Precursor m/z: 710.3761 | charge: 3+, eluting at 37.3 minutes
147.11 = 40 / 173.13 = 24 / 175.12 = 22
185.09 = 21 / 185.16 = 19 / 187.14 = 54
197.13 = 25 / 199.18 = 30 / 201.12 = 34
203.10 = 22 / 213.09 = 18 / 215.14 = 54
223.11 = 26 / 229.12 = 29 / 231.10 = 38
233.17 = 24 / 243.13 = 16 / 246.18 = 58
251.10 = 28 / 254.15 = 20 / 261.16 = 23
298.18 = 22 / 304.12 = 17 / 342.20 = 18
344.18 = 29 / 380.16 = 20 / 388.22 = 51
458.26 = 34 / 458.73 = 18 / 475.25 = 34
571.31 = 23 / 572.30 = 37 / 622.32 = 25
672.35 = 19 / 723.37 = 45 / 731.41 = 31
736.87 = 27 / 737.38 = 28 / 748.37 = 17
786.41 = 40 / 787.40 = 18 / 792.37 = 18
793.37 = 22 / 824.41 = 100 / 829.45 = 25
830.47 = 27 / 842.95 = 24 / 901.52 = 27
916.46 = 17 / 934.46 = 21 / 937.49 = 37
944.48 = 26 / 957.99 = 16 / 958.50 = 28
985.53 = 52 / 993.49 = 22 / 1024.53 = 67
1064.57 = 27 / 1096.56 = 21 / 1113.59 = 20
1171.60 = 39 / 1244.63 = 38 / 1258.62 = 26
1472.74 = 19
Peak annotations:
- 147.11: y1 +K
- 246.18: y2 +V
- 458.26: y4 +PD
- 572.30: y5 +N
- 829.45: y7 +EK
- 985.53: y9 +GV
- 1113.59: y10 +Q
- 1244.63: y11 +M
- 672.35: y12++ +V
- 1472.74: y13 +E
- 736.87: y13++
- 786.41: y14++ +V
- 842.95: y15++ +L
- 957.99: y17++ +TE
- 215.14: b2 +LT
- 344.18: y3-NH3
- 1096.56: y10-NH3
- 197.13: b2-H2O
- 298.18: b3-H2O
- 187.14: a2
- 342.20: ELV internal
- 737.38: y13++ iso1
- 958.50: y17++ iso1
Matches: {"LTTELVEVMQGVEKNPDVK": 0.99}
Modifications: none
Intensity explained: 38%
Bonds covered: 13 of 18
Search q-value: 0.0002
Stretches of unproven order: L1-T2, T3-E4, G11-V12, E13-K14, P16-D17

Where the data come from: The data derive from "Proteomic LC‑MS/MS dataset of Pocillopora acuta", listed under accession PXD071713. The sample was sourced from Pocillopora acuta. The study asks which coral proteins change at the onset of metamorphosis, from swimming planula to the metamorphosis-committed settler (stage 4). Pools of larvae from distinct brooding Pocillopora acuta parent colonies were sampled at both stages to consider maternal carry-over effects. Experimental condition: material: whole larvae (pool of 10); time: stage 4 settler. Proteolysis was carried out with trypsin. Data were collected with HCD fragmentation on Q Exactive HF.